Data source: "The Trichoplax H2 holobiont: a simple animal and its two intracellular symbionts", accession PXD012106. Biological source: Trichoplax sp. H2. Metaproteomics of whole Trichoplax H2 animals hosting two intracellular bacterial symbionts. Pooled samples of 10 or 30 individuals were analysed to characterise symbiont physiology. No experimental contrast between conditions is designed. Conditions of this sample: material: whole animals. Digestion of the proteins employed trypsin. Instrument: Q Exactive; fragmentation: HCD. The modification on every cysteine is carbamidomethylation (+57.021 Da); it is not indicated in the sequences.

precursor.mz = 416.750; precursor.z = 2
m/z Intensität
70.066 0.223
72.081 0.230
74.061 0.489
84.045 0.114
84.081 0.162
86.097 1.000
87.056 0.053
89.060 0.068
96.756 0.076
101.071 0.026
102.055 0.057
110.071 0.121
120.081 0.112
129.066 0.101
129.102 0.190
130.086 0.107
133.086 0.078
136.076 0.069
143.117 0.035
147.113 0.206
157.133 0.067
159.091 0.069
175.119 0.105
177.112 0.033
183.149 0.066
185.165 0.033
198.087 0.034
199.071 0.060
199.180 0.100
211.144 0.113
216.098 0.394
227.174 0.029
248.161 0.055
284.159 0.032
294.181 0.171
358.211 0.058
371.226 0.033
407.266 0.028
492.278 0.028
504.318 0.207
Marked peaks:
70.07: Imm-P
74.06: a1
84.08: Imm-K-NH3
86.10: Imm-L/I
87.06: Imm-N
120.08: Imm-F
129.10: y1-H2O
130.09: y1-NH3
147.11: y1
183.15: internal-LP-CO
198.09: b2-H2O
199.07: b2-NH3
211.14: internal-LP
216.10: b2
294.18: y2
358.21: internal-PLF
407.27: y3
504.32: y4
Proposed peptide: TNLPLFK
Certainty: leaning
Runners-up: TNLPIFK, doubtful
Leucine and isoleucine cannot be told apart here.
Precursor neutral mass: 831.485 Da